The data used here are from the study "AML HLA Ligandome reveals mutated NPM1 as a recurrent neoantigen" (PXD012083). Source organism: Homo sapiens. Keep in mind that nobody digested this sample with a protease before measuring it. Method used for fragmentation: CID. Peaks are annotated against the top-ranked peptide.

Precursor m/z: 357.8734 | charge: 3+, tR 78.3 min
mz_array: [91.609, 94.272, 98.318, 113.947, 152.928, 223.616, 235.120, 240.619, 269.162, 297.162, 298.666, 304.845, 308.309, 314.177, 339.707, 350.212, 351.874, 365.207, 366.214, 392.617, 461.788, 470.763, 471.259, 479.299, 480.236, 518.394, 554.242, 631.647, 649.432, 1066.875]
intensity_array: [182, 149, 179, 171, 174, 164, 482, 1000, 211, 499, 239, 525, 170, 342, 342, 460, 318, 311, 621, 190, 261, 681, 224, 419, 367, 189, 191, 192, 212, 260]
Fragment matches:
| m/z | ion |
|---|---|
| 235.120 | int(PH) |
| 240.619 | b4^2 |
| 269.162 | y2 |
| 297.162 | b5^2 |
| 351.874 | precursor-18^3 |
| 365.207 | b3 |
| 366.214 | y3 |
| 470.763 | b8^2 |
| 479.299 | y4 |
| 480.236 | b4 |
Likeliest peptide: ARHDLLPHL
Confidence: 0.99
Matched intensity: 50%
From protein: DNA-binding death effector domain-containing protein 2 (DEDD2, Q8WXF8)
Protein positions: 94-102
Taxon: Homo sapiens
Stretches of unproven order: A1-H3